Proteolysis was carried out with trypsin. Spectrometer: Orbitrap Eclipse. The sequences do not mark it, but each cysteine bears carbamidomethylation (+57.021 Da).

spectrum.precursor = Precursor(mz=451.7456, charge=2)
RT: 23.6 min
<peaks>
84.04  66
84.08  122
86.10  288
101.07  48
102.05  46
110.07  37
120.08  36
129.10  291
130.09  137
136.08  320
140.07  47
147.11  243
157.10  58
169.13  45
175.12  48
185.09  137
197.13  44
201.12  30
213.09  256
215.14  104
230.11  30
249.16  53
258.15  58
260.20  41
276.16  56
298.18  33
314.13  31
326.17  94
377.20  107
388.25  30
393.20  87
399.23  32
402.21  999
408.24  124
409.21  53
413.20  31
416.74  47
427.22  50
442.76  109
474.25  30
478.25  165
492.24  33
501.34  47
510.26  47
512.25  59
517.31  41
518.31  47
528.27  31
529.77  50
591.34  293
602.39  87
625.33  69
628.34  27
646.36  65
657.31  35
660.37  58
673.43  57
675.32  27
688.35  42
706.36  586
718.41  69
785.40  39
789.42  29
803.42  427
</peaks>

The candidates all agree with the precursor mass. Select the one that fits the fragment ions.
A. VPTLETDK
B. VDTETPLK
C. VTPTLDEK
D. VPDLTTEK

The answer is D. Matched b and y ions per candidate: 6 for A, 4 for B, 7 for C and 9 for D.

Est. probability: 99%
Interpreted peaks:
ion	m/z
immonium E-H2O	84.04
immonium K-NH3	84.08
immonium L/I	86.10
immonium E	102.05
y1-H2O	129.10
y1-NH3	130.09
y1	147.11
a2	169.13
internal PD-CO	185.09
b2	197.13
internal PD	213.09
internal LT	215.14
y2-H2O	258.15
y2	276.16
internal PDL	326.17
y3	377.20
y7-H2O²⁺	393.20
y7²⁺	402.21
internal PDLT	427.22
y4	478.25
internal PDLTT	528.27
y5	591.34
internal PDLTTE	657.31
y6-H2O	688.35
y6	706.36
y7-H2O	785.40
y7	803.42